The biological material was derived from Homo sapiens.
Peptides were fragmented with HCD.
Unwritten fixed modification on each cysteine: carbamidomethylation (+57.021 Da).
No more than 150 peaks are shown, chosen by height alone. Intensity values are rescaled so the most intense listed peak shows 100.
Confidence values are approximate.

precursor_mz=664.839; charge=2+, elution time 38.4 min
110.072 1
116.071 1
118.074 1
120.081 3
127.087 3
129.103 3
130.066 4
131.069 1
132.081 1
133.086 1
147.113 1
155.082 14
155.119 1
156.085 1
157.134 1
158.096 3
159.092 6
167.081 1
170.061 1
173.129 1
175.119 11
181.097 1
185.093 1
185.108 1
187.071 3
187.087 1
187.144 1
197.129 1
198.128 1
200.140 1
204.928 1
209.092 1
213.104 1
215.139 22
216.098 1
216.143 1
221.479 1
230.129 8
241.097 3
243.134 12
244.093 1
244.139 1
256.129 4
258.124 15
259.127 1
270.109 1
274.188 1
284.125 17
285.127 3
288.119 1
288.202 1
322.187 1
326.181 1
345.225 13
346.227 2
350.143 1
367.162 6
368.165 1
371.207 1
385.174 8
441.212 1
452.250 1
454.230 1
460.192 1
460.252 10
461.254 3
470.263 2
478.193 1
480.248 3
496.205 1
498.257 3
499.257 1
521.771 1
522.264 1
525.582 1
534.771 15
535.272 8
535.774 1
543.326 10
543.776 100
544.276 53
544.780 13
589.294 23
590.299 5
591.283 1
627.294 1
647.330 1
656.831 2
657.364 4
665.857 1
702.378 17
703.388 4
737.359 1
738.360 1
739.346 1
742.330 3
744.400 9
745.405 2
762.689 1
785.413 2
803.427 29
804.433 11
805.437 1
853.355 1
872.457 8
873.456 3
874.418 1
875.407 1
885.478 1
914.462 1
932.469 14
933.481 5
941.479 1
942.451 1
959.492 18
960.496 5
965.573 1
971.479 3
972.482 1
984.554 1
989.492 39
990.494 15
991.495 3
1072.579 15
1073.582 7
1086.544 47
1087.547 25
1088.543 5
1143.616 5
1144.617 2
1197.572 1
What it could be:
  IEPGETIEDAVR 0.99
Modified residues: none | Molecular formula: C56H93N15O22 | Calculated mass: 1327.6620 Da | Matched intensity: 73% | Protein match: NAD-capped RNA hydrolase NUDT12 (NUDT12, Q9BQG2) | Residues: 357-368 | Neutral mass: 1327.663 Da | Residues whose order the peaks leave open: I1-E2
Annotation:
ion	m/z
int(PG-CO)	127.087
int(PG)	155.082
int(PG) iso1	156.085
y1	175.119
int(GE)	187.071
a2	215.139
a2 iso1	216.143
b2	243.134
b2 iso1	244.139
int(GET-H2O)	270.109
y2	274.188
int(EPG)	284.125
int(EPG) iso1	285.127
int(GET)	288.119
y3	345.225
y3 iso1	346.227
int(PGET)	385.174
y4	460.252
y4 iso1	461.254
int(PGETI)	498.257
int(PGETI) iso1	499.257
y10-H2O²⁺	534.771
y10-H2O²⁺ iso1	535.272
y10-H2O²⁺ iso2	535.774
y10²⁺	543.776
y10²⁺ iso1	544.276
y10²⁺ iso2	544.780
y5	589.294
y5 iso1	590.299
b6	627.294
y6	702.378
y7-H2O	785.413
y7	803.427
y7 iso1	804.433
y7 iso2	805.437
y8-H2O	914.462
y8	932.469
y9-H2O	971.479
y9-H2O iso1	972.482
y9	989.492
y9 iso1	990.494
y9 iso2	991.495
y10	1086.544
y10 iso1	1087.547
y10 iso2	1088.543
y11-H2O	1197.572